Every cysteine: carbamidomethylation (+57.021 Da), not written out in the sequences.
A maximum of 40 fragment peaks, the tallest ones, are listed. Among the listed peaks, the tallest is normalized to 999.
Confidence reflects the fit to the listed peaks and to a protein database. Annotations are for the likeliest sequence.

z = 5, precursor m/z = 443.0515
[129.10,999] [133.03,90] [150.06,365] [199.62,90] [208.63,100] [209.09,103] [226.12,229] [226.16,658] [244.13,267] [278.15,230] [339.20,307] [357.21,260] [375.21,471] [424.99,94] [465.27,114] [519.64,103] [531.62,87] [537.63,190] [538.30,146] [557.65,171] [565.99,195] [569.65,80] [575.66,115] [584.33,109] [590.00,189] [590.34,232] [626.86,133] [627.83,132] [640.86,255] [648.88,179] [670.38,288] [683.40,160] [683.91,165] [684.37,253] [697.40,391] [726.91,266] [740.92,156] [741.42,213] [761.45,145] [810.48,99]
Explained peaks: 150.06 y1, 226.12 b2-18, 244.13 b2, 278.15 y2, 339.20 b3-18, 357.21 b3, 375.21 y3, 537.63 b14(3+), 557.65 y14(3+), 590.00 y15(3+), 590.34 y15(3+) M+1
Peptide call: DKLSPDESKRRLGQLLPKM, probability 90%
Mods: none | Elemental formula: C95H167N29O29S | Bonds covered: 8 of 18 | From protein: Reticulocalbin-3 (LOC113501104, A0A7E5WB83) | Residues: 76-94 | Organism: Trichoplusia ni | Residues whose order the peaks leave open: D1-K2, D6-Q14

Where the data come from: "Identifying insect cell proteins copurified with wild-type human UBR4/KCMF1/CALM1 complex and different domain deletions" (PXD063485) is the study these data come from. Source organism: Trichoplusia ni. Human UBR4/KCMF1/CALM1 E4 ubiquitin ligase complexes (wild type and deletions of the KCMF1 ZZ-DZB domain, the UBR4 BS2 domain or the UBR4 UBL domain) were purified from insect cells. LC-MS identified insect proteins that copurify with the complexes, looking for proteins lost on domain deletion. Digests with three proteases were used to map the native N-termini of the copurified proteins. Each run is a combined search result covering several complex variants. Sample conditions: strain: High Five cells; material: purified recombinant human UBR4/KCMF1/CALM1 complex with copurified insect proteins; extract: HisTrap affinity and size-exclusion purification. Enzyme used for proteolysis: Asp-N. The measurements used Orbitrap Exploris 480 as the mass spectrometer and HCD for fragmentation.